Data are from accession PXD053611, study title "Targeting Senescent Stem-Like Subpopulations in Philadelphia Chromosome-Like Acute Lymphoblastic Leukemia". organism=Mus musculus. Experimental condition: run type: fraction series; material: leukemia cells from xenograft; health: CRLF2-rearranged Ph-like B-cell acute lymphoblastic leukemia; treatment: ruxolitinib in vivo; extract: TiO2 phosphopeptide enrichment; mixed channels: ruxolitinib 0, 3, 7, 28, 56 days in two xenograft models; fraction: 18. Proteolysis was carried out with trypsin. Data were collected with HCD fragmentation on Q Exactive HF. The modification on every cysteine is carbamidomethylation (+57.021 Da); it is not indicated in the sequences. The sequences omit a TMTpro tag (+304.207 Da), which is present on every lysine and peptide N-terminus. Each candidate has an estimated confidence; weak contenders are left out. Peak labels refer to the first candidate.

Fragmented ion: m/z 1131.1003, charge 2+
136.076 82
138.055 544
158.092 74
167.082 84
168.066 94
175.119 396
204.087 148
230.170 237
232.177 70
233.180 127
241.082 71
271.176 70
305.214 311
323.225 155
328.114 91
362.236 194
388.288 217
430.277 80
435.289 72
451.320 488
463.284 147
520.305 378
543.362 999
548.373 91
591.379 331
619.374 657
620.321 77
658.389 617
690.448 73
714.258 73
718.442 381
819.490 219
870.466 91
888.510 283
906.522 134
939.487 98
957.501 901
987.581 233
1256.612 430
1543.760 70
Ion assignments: 158.092 -> y1-NH3; 175.119 -> y1; 271.176 -> y2-NH3; 305.214 -> intact tag; 328.114 -> internal PDD; 362.236 -> b1; 430.277 -> y4; 435.289 -> a2; 463.284 -> b2; 520.305 -> b3; 543.362 -> y5; 591.379 -> a4; 619.374 -> b4; 658.389 -> y6; 690.448 -> a5; 718.442 -> b5; 819.490 -> b6; 870.466 -> y8; 888.510 -> b7-H2O; 906.522 -> b7; 939.487 -> y9-H2O; 957.501 -> y9; 987.581 -> b8-H2O; 1256.612 -> y12; 1543.760 -> y15
Possible identities:
- GTGVVTSVPSDSPDDLAALR | confident
Mods: only the fixed ones; Formula: C90[13C]7H162N24[15N]2O35; Calculated monoisotopic mass: 2260.1871 Da; Error: -0.5 ppm; Share of listed intensity explained: 74%; Bonds covered: 14 of 19; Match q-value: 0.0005; Protein match: Leucine--tRNA ligase, cytoplasmic (Lars1, Q8BMJ2); Position in protein: 387-406; Organism: Mus musculus